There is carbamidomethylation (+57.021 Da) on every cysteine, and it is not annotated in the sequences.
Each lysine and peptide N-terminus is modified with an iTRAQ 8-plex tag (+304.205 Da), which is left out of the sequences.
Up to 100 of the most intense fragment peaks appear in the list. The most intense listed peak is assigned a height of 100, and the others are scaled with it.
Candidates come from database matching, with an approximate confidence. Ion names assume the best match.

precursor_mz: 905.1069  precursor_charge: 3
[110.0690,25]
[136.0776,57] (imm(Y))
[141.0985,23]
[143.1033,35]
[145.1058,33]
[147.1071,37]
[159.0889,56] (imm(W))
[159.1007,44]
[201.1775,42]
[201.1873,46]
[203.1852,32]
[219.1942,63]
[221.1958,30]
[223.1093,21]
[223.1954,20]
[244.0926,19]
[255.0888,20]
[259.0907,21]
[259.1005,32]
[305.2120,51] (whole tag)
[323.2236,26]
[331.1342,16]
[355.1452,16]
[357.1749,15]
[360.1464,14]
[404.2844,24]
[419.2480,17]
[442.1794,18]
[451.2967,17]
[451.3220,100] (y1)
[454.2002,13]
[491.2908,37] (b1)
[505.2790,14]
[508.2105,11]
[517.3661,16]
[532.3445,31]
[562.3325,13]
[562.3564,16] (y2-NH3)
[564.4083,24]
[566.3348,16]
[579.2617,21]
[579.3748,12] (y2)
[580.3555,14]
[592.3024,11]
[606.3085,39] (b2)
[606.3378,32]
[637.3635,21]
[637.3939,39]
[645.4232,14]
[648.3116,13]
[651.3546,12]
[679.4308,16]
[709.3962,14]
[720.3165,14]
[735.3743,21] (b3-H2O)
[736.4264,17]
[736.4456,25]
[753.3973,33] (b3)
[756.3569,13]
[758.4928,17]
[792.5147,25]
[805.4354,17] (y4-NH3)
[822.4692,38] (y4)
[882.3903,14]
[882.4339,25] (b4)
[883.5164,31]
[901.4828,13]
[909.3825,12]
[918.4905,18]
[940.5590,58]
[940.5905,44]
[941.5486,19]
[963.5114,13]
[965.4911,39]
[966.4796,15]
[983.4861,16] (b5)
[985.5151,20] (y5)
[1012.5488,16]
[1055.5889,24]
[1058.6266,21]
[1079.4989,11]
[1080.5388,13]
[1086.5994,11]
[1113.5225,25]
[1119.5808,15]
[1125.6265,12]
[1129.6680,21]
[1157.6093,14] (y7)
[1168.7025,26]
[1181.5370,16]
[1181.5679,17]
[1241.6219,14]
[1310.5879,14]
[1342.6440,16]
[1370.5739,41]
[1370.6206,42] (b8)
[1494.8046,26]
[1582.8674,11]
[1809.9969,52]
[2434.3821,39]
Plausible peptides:
#1 WDFETEEEWATYNEQK - almost certain, 99%
Modified residues: only the fixed ones
Mass error: +6.8 ppm
Explained intensity: 24%
Backbone bonds with an ion: 11 of 15
Neutral mass: 2712.299 Da

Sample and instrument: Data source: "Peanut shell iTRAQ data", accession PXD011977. Organism of origin: Arachis hypogaea. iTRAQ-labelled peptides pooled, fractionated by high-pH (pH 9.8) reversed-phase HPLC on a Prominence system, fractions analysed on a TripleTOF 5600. Protease: trypsin. Measurements were performed with TripleTOF 5600 as the instrument.